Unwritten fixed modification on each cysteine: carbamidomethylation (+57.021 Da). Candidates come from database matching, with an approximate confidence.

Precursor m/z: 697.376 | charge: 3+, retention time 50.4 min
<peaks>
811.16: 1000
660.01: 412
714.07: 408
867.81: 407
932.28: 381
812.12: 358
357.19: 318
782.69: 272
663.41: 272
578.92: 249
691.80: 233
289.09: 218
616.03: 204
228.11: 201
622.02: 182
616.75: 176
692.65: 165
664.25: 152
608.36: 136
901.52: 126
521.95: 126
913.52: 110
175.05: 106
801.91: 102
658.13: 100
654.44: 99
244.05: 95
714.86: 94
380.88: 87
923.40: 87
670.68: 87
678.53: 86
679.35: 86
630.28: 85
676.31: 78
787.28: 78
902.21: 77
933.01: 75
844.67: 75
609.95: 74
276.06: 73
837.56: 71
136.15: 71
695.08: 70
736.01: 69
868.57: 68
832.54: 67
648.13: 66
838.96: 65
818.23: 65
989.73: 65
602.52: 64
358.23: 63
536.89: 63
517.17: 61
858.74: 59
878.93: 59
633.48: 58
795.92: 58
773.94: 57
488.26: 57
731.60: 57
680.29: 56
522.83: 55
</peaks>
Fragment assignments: [(175.05, "y1+ +R"), (289.09, "y2+ +N"), (517.17, "y4+ +VE"), (630.28, "y5+ +L"), (678.53, "y12++"), (714.07, "y13++ +A"), (782.69, "y14++ +H"), (521.95, "y14+++"), (811.16, "y15++ +G"), (867.81, "y16++ +L"), (578.92, "y16+++"), (932.28, "y17++ +E"), (660.01, "y18+++ +N"), (228.11, "b2+ +LN"), (357.19, "b3+ +E"), (616.75, "b12++"), (787.28, "b15++ +LDL"), (901.52, "b17++ +VE"), (801.91, "y15-H2O++"), (923.40, "y17-NH3++ or y17-H2O++"), (358.23, "b3+ M+1")]
Match: LNELGHANGIGRLDLVENR (99%)
Modified residues: none
Molecular formula: C88H148N30O29
Intensity explained: 54%
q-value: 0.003
Protein's organism: Methylorubrum extorquens
Neutral mass: 2089.106 Da
Order taken from the database: N8-R12, L13-D14, V16-E17

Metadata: Species: Methylorubrum extorquens PA1. The sample: strain: PA1; material: bacterial cells. Protease: trypsin. Instrument: Orbitrap Fusion, HCD. Fragment masses are of low resolution, good to about 0.5 m/z.